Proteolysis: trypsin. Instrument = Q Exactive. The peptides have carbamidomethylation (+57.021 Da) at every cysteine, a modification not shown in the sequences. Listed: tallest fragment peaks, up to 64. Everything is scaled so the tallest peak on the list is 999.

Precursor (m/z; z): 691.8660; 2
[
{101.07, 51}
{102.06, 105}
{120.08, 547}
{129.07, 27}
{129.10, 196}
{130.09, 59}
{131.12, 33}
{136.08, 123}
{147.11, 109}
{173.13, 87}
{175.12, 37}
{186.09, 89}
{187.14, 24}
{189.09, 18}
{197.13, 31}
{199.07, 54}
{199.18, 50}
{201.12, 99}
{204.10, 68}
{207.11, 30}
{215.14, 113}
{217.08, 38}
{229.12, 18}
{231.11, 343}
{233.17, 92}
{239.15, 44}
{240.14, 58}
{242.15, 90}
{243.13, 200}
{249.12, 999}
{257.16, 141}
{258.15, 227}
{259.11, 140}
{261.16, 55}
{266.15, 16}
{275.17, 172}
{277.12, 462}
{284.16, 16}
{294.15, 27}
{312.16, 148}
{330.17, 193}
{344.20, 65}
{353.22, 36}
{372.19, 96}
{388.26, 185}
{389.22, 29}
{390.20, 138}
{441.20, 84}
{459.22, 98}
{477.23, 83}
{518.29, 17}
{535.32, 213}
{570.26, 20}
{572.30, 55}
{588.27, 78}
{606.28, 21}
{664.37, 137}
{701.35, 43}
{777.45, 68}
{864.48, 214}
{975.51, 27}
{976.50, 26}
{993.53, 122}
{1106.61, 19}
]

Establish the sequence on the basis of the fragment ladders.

Since the precursor at m/z 691.8660 has charge 2+, its neutral mass is 1381.717 Da.

Here is the y series, read from the C-terminus and starting from water plus a proton (19.018):
y1 147.11: +128.09 = K
y2 275.17: +128.06 = Q
y3 388.26: +113.09 = L/I
y4 535.32: +147.06 = F
y5 664.37: +129.05 = E
y6 777.45: +113.08 = L/I
y7 864.48: +87.03 = S
y8 993.53: +129.05 = E
y9 1106.61: +113.08 = L/I
Remainder from the last y ion to MH+: 276.11 = possibly E + F

b-ion series, N-terminus onward, starting at 1.007 (a proton):
b2 277.12: +276.11 = possibly E + F
b3 390.20: +113.08 = L/I
b5 606.28: +216.08 = possibly D + T, or E + S

From these steps alone: [276.11 Da]LESLEFLQK. Read L as L or I.

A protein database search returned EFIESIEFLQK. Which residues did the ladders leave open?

EF weighs 276.111, for the gap of 276.11.
Its calculated mass is 1381.713 Da, and the precursor gives 1381.717.

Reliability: firm
Matched peaks: immonium Q = 101.07; a1+ = 102.06; immonium F = 120.08; y1-H2O+ = 129.10; y1-NH3+ = 130.09; y1+ = 147.11; int SI-CO = 173.13; int ES-CO = 189.09; int ES-H2O = 199.07; int SI = 201.12; int IE-CO = 215.14; int ES = 217.08; int FI-CO = 233.17; int LQ = 242.15; int IE = 243.13; a2+ = 249.12; y2-H2O+ = 257.16; y2-NH3+ = 258.15; b2-H2O+ = 259.11; int FI = 261.16; y2+ = 275.17; b2+ = 277.12; int IES-H2O = 312.16; int IES = 330.17; b3-H2O+ = 372.19; y3+ = 388.26; int FLQ = 389.22; b3+ = 390.20; int FIES = 477.23; y4-NH3+ = 518.29; y4+ = 535.32; b5-H2O+ = 588.27; b5+ = 606.28; y5+ = 664.37; b6-H2O+ = 701.35; y6+ = 777.45; y7+ = 864.48; y8-H2O+ = 975.51; y8-NH3+ = 976.50; y8+ = 993.53; y9+ = 1106.61